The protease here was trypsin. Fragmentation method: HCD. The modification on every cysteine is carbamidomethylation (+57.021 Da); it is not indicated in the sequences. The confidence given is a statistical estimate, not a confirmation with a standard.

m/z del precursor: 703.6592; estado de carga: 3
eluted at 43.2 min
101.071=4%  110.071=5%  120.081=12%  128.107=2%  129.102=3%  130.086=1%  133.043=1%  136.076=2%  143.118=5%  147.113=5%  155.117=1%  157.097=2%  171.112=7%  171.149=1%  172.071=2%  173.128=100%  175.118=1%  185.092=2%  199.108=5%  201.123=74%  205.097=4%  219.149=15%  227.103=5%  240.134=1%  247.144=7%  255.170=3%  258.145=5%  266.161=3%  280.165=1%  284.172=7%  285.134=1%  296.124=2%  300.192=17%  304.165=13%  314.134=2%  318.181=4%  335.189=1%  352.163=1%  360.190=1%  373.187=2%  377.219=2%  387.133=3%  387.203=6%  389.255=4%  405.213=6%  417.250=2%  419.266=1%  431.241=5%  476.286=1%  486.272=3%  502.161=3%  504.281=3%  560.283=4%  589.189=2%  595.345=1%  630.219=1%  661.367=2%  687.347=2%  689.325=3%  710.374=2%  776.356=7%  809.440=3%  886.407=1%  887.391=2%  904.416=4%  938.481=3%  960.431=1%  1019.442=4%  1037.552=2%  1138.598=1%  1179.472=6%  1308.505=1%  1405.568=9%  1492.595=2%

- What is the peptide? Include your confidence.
  TVVFGLSPECDQSEEFHK
Conf.: 99%

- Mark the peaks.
  173.128 is a2 | 201.123 is b2 | 300.192 is b3 | 219.149 is internal VF-28 | 304.165 is internal VFG | 120.081 is F immonium | 1405.568 is y11 | 247.144 is internal VF | 284.172 is y2 | 776.356 is y6 | 171.112 is internal GL | 405.213 is internal FGLS | 1179.472 is y9 | 258.145 is internal GLS | 110.071 is H immonium | 227.103 is internal PE | 143.118 is internal GL-28 | 147.113 is y1 | 199.108 is internal PE-28 | 431.241 is y3 | 1019.442 is y8 | 318.181 is internal FGL | 101.071 is Q immonium | 560.283 is y4 | 904.416 is y7 | 205.097 is internal FG | 689.325 is y5 | 129.102 is y1-18 | 486.272 is b5-18 | 266.161 is y2-18 | 387.133 is internal PEC | 502.161 is internal PECD | 504.281 is b5 | 314.134 is internal SPE | 185.092 is internal SP | 157.097 is internal SP-28 | 887.391 is y7-17 | 1492.595 is y12 | 417.250 is internal VFGL | 296.124 is internal SPE-18 | 1308.505 is y10 | 133.043 is C(cam) immonium | 130.086 is y1-17 | 630.219 is internal PECDQ | 240.134 is internal GLS-18 | 476.286 is a5 | 285.134 is internal FH | 886.407 is y7-18

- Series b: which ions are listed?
  b2, b3 and b5.

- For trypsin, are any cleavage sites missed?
  No.

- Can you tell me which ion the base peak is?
  At m/z 173.128: a2, corresponding to the first 2 residues (TV), charge 1+, minus CO.

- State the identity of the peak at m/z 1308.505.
  The signal at m/z 1308.505 corresponds to y10, namely the last 10 residues (ECDQSEEFHK), charge 1+.